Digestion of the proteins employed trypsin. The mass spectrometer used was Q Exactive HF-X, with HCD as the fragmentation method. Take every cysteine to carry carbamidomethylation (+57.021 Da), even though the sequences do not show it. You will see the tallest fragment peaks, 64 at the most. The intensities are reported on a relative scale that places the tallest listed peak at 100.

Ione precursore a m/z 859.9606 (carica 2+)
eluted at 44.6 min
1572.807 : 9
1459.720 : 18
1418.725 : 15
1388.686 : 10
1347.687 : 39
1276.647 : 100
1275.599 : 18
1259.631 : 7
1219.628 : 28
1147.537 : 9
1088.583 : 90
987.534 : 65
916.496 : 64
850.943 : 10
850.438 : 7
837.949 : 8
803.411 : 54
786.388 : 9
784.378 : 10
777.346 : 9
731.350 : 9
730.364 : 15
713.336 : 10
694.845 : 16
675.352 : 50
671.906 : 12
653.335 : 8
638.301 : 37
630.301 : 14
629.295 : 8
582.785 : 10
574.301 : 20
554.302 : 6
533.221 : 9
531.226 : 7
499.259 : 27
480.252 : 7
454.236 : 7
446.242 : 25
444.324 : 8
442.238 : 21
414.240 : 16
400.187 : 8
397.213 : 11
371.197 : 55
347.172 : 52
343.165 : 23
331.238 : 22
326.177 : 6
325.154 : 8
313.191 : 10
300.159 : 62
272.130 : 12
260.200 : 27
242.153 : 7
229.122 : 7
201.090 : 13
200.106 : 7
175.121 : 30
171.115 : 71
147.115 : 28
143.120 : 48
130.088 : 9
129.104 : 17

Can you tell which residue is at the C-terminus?
That is lysine (K).

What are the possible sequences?
TCDRPFPTTAQIALK
Est. probability: 99%

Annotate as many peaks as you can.
129.104 [y1-H2O]; 130.088 [y1-NH3]; 147.115 [y1]; 260.200 [y2]; 331.238 [y3]; 444.324 [y4]; 533.221 [b4]; 629.295 [b11-H2O^2+]; 638.301 [b11^2+]; 671.906 [y12^2+]; 694.845 [b12^2+]; 730.364 [b13^2+]; 777.346 [b6]; 1147.537 [b10]; 1275.599 [b11]; 1388.686 [b12]; 1459.720 [b13]; 1572.807 [b14]
Another precursor seems to contribute: AVEAAGMTALQTQVGDR/2 at m/z 859.44, with 171.115 [b2]; 175.121 [y1]; 300.159 [b3]; 347.172 [y3]; 371.197 [b4]; 442.238 [b5]; 446.242 [y4]; 499.259 [b6]; 574.301 [y5]; 630.301 [b7]; 675.352 [y6]; 731.350 [b8]; 803.411 [y7]; 916.496 [y8]; 987.534 [y9]; 1088.583 [y10]; 1219.628 [y11]; 1276.647 [y12]; 1347.687 [y13]; 1418.725 [y14]